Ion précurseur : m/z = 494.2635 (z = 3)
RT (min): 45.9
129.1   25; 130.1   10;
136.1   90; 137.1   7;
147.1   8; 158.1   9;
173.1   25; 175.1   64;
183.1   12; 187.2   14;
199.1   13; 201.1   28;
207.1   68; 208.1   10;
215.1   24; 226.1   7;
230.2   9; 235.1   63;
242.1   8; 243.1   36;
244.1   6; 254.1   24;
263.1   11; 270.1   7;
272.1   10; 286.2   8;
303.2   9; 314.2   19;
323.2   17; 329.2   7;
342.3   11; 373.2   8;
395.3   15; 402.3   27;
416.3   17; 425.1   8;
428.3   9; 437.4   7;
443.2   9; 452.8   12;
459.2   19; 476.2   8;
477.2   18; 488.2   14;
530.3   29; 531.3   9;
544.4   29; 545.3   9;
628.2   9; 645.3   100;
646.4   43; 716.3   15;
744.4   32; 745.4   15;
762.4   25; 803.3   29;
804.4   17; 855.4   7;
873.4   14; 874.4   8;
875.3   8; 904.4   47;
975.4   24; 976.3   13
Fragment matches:
y1 +R 175.1
y3^2+ +AV 173.1
y5 +KG 530.3
y6 +D 645.3
y6^2+ 323.2
y7 +A 716.3
y8 +S 803.3
y9 +T 904.4
y9^2+ 452.8
y10 +A 975.4
b2 +AY 235.1
b10^2+ 476.2
y1-NH3 158.1
a2 207.1
y4 or y8^2+ 402.3
imm Y 136.1
y5 iso1 531.3
y6 iso1 646.4
y8 iso1 804.4
y10 iso1 976.3
Rank 1: AYASLATSADKGAVR
Estimated confidence: very strong, 99%
PTMs: none | Molecular formula: C63H105N19O22 | Precursor error: +0.3 ppm | Backbone bonds with an ion: 9 of 14 | Source protein: Dihydroxy-acid dehydratase (ilvD, Q8XAV1) | Protein positions: 595-609 | Taxon: Escherichia coli

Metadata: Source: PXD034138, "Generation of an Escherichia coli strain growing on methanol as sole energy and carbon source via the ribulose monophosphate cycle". Origin (species): Escherichia coli. Recorded for this sample: material: cells. Enzyme used for proteolysis: trypsin. Mass spectrometer: Orbitrap Fusion Lumos. MS2 resolution: low (0.5 m/z tolerance).